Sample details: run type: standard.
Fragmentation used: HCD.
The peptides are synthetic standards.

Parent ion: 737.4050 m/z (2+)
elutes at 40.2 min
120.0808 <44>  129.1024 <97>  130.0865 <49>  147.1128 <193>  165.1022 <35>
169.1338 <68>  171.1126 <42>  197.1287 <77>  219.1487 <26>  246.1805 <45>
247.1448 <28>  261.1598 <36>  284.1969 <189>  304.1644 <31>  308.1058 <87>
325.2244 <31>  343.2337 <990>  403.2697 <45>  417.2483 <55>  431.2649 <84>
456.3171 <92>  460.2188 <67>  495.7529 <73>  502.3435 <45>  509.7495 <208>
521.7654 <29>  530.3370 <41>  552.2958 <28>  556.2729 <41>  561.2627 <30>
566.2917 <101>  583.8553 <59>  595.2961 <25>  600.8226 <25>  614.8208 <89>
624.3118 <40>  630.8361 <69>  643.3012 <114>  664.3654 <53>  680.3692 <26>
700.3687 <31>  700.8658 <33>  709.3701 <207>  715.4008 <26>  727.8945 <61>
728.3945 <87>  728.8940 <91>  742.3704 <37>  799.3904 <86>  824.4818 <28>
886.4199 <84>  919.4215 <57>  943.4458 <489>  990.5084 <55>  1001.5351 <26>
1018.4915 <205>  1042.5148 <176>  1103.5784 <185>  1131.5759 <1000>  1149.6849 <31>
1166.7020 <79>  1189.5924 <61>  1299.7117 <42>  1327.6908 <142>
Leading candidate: FC(+57.02)PRPFNVLPVK
P(correct): 0.99
Could also be: none close
PTMs: carbamidomethylation on C2
Chemical formula: C70H108N18O15S
Cleavages seen: 7 of 11
Labelled peaks:
120.0808 <44>[imm F]  129.1024 <97>[y1-H2O]  130.0865 <49>[y1-NH3]  147.1128 <193>[y1]  165.1022 <35>[unassigned]
169.1338 <68>[internal PV-CO]  171.1126 <42>[unassigned]  197.1287 <77>[internal PV]  219.1487 <26>[unassigned]  246.1805 <45>[y2]
247.1448 <28>[unassigned]  261.1598 <36>[unassigned]  284.1969 <189>[unassigned]  304.1644 <31>[unassigned]  308.1058 <87>[b2]
325.2244 <31>[y3-H2O]  343.2337 <990>[y3]  403.2697 <45>[unassigned]  417.2483 <55>[unassigned]  431.2649 <84>[unassigned]
456.3171 <92>[y4]  460.2188 <67>[b7 2+]  495.7529 <73>[unassigned]  502.3435 <45>[unassigned]  509.7495 <208>[b8 2+]
521.7654 <29>[unassigned]  530.3370 <41>[unassigned]  552.2958 <28>[unassigned]  556.2729 <41>[unassigned]  561.2627 <30>[b4]
566.2917 <101>[b9 2+]  583.8553 <59>[y10 2+]  595.2961 <25>[unassigned]  600.8226 <25>[unassigned]  614.8208 <89>[b10 2+]
624.3118 <40>[unassigned]  630.8361 <69>[unassigned]  643.3012 <114>[unassigned]  664.3654 <53>[unassigned]  680.3692 <26>[unassigned]
700.3687 <31>[unassigned]  700.8658 <33>[unassigned]  709.3701 <207>[unassigned]  715.4008 <26>[unassigned]  727.8945 <61>[unassigned]
728.3945 <87>[p-H2O 2+]  728.8940 <91>[p-NH3 2+]  742.3704 <37>[unassigned]  799.3904 <86>[unassigned]  824.4818 <28>[unassigned]
886.4199 <84>[unassigned]  919.4215 <57>[b7]  943.4458 <489>[unassigned]  990.5084 <55>[unassigned]  1001.5351 <26>[unassigned]
1018.4915 <205>[b8]  1042.5148 <176>[unassigned]  1103.5784 <185>[a9]  1131.5759 <1000>[b9]  1149.6849 <31>[y10-NH3]
1166.7020 <79>[y10]  1189.5924 <61>[unassigned]  1299.7117 <42>[unassigned]  1327.6908 <142>[b11]